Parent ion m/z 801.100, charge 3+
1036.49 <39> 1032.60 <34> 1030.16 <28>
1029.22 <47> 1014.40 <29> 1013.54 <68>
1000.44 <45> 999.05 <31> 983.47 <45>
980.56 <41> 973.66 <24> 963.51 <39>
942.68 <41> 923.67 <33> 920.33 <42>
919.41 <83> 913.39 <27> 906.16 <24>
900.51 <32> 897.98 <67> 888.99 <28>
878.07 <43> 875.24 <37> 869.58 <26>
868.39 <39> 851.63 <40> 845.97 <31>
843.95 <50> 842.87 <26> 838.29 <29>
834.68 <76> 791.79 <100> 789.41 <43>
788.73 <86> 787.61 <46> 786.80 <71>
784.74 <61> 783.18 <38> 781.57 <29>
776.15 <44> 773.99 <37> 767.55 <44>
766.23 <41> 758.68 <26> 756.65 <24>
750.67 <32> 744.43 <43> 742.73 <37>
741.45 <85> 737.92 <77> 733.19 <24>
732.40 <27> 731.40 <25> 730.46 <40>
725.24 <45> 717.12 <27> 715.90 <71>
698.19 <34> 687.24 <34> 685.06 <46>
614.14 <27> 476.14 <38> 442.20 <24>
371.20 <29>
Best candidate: QLTEMLPSILNQLGADSLTSLR isolated at M+1, 0.50; alternatively another sequence or form, 0.50
Annotated peaks:
- b(13) 2+, 741.45
- y(9), 919.41
- b(9) or b(19) 2+, 1013.54
- b(12) 2+, 685.06
- y(9) isotope, 920.33
- y(4), 476.14
- y(10), 1032.60
- b(8), 900.51
- b(13)-H2O 2+, 732.40
- y(16) 2+, 842.87

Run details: Digestion of the proteins employed trypsin. Note that fragmentation was by CID. Fragment m/z values are accurate only to about 0.5.